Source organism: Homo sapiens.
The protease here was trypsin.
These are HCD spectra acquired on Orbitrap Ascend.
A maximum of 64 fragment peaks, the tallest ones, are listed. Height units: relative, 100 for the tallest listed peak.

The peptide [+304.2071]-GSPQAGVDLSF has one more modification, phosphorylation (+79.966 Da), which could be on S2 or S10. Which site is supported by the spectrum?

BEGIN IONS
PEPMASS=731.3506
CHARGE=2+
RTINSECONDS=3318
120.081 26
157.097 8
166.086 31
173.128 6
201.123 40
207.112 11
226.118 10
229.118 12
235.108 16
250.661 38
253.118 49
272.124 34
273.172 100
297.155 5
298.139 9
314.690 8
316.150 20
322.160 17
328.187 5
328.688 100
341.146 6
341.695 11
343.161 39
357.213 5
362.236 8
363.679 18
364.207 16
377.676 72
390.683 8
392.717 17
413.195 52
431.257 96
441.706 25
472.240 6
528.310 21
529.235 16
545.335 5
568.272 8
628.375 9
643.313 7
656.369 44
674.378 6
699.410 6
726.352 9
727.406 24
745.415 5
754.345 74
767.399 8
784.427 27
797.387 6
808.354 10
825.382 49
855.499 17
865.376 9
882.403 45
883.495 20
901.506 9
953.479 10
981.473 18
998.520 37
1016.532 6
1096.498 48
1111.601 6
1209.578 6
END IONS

Take y2 at 253.118, b4 at 754.345 and b5 at 825.382: this evidence fits S2 and not S10. The site is S2, that is, [+304.2071]-GS[+79.9663]PQAGVDLSF.

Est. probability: 99%
Marked peaks: 120.081: Imm-F, 157.097: internal GV, 166.086: y1, 173.128: internal LS-CO, 201.123: internal LS, 226.118: internal PQ, 229.118: internal DL, 235.108: y2-H2O, 253.118: y2, 272.124: internal GVD, 297.155: internal PQA, 298.139: internal DLS-H2O, 316.150: internal DLS, 328.187: internal VDL, 343.161: internal AGVD, 362.236: b1, 431.257: b2-H3PO4, 528.310: b3-H3PO4, 529.235: b2, 568.272: internal PQAGVD, 656.369: b4-H3PO4, 726.352: a4, 727.406: b5-H3PO4, 754.345: b4, 784.427: b6-H3PO4, 797.387: a5, 808.354: b5-NH3, 825.382: b5, 865.376: b6-NH3, 882.403: b6, 883.495: b7-H3PO4, 953.479: a7, 981.473: b7, 998.520: b8-H3PO4, 1096.498: b8, 1111.601: b9-H3PO4, 1209.578: b9